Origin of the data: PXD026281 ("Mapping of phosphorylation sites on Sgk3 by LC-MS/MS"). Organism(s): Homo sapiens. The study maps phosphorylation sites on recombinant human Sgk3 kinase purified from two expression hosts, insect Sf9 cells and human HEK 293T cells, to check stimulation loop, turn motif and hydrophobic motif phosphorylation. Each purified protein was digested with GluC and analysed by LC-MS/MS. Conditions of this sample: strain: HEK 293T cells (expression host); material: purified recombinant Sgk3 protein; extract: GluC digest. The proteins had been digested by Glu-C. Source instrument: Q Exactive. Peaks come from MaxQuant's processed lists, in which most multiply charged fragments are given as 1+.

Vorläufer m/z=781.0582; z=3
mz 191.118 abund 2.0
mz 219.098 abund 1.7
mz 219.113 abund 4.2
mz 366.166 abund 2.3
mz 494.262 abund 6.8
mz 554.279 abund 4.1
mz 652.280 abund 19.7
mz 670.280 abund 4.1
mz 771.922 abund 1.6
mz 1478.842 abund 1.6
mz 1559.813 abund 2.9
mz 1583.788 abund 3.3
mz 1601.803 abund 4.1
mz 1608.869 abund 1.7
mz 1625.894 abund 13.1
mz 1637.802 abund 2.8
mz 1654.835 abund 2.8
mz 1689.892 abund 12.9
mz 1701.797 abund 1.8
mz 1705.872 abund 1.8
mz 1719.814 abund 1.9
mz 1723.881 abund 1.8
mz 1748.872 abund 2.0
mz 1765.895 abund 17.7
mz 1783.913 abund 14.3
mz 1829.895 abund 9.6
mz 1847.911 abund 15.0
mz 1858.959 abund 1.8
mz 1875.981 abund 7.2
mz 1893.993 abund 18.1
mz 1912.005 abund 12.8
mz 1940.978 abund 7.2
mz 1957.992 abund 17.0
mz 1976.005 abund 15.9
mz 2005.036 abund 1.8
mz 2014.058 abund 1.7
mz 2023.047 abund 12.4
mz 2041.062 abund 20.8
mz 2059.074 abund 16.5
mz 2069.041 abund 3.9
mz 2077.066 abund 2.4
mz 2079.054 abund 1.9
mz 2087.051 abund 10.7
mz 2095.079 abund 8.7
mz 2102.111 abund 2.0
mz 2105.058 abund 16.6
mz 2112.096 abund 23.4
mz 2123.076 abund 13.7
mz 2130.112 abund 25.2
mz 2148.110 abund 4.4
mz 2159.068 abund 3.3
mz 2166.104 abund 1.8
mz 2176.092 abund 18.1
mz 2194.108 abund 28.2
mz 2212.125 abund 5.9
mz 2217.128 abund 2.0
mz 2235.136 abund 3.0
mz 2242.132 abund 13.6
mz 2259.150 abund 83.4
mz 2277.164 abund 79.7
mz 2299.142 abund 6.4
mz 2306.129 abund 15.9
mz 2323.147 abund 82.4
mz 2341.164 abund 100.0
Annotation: y2 +AE 219.098; y3 +F 366.166; y4 +K 494.262; y13 1689.892; b5 652.280; b13 1719.814; b14 +K 1847.911; b15 +K 1976.005; b16 +F 2123.076; b17 +A 2194.108; y13-CH4SO 1625.894; b13-H2O 1701.797; b14-CH4SO 1783.913; b14-H2O 1829.895; b15-CH4SO 1912.005; b15-H2O 1957.992; b16-CH4SO 2059.074; b16-H2O 2105.058; b17-CH4SO 2130.112; b17-H2O 2176.092; a16 2095.079; a17 2166.104; prec 2341.164
Suggested sequence: HNERDRRIYANM(+15.99)FKKFAE
Assignment confidence: probable
Mods: oxidation on M12 | Formula: C102H157N33O29S | Theoretical neutral mass: 2340.1546 Da | Precursor error: -0.8 ppm | Matched intensity: 44% | Backbone bonds with an ion: 6 of 17 | From protein: Peptidyl-prolyl cis-trans isomerase FKBP5 (FKBP5, Q13451) | Position in protein: 401-418 | Precursor neutral mass: 2340.153 Da | Order not fixed by the main ion series: H1-D5, R6-F13